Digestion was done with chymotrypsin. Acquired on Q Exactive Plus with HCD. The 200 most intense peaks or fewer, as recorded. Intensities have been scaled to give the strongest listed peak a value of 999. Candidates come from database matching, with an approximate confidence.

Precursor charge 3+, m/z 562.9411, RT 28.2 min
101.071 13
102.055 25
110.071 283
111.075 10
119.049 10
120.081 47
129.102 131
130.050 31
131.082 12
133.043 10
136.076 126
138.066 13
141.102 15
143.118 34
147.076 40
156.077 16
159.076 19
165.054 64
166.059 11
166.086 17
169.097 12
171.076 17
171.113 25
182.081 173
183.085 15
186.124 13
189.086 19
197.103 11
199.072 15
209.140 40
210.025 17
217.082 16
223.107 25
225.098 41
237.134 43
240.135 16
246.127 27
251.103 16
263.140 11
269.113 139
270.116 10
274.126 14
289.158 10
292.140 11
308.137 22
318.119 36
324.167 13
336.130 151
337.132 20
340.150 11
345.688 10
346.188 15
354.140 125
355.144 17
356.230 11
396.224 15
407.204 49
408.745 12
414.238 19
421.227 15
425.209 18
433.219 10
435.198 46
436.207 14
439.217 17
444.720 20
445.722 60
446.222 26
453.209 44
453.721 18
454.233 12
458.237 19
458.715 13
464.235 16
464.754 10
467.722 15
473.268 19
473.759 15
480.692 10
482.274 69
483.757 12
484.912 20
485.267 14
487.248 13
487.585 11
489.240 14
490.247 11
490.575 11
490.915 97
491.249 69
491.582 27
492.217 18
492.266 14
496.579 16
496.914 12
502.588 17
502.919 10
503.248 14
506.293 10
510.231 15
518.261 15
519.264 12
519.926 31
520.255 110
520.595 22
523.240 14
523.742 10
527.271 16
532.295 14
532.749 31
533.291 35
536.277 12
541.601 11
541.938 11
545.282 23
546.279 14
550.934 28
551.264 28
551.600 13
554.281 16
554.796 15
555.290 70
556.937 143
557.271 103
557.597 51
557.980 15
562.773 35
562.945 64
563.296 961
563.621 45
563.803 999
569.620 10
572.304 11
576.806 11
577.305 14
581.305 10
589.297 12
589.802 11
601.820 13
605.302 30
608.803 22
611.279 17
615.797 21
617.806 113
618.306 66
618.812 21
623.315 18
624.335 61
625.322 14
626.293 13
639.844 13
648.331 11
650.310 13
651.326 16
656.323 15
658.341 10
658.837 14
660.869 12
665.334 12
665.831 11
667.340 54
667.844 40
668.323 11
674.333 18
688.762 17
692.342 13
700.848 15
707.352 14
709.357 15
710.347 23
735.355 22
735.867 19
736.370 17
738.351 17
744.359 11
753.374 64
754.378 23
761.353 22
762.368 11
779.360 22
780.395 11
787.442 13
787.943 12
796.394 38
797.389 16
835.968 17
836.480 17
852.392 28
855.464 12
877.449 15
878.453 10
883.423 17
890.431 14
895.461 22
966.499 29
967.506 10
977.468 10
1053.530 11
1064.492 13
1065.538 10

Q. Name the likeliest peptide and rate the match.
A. ESHVGISSHEGKVASY, 0.99

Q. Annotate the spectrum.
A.
182.08	y1
269.11	y2
340.15	y3
439.22	y4
624.34	y6
753.37	y7
890.43	y8
445.72	y8++
977.47	y9
489.24	y9++
1064.49	y10
532.75	y10++
589.30	y11++
617.81	y12++
667.34	y13++
735.87	y14++
490.92	y14+++
519.93	y15+++
217.08	b2
354.14	b3
453.21	b4
510.23	b5
623.32	b6
710.35	b7
467.72	b9++
674.33	b13++
251.10	y2-H2O
608.80	y12-H2O++
658.34	y13-H2O++
199.07	b2-H2O
336.13	b3-H2O
435.20	b4-H2O
492.22	b5-H2O
605.30	b6-H2O
692.34	b7-H2O
779.36	b8-H2O
458.72	b9-H2O++
523.24	b10-H2O++
615.80	b12-H2O++
665.33	b13-H2O++
700.85	b14-H2O++
744.36	b15-H2O++
102.06	a1
189.09	a2
556.94	precursor-H2O+++
131.08	int AS-CO
143.12	int GI-CO
159.08	int AS
171.11	int GI
186.12	int GK
197.10	int SH-CO
209.14	int HV-CO
225.10	int SH
237.13	int HV
324.17	int SHV
356.23	int GKVA
110.07	H immonium
136.08	Y immonium
111.08	H immonium iso1
183.09	y1 iso1
270.12	y2 iso1
337.13	b3-H2O iso1
355.14	b3 iso1
446.22	y8++ iso1
491.25	y14+++ iso1
491.58	y14+++ iso2
523.74	b10-H2O++ iso1
557.27	precursor-H2O+++ iso1
589.80	y11++ iso1
618.31	y12++ iso1
618.81	y12++ iso2
658.84	y13-H2O++ iso1
665.83	b13-H2O++ iso1
667.84	y13++ iso1
736.37	y14++ iso1
754.38	y7 iso1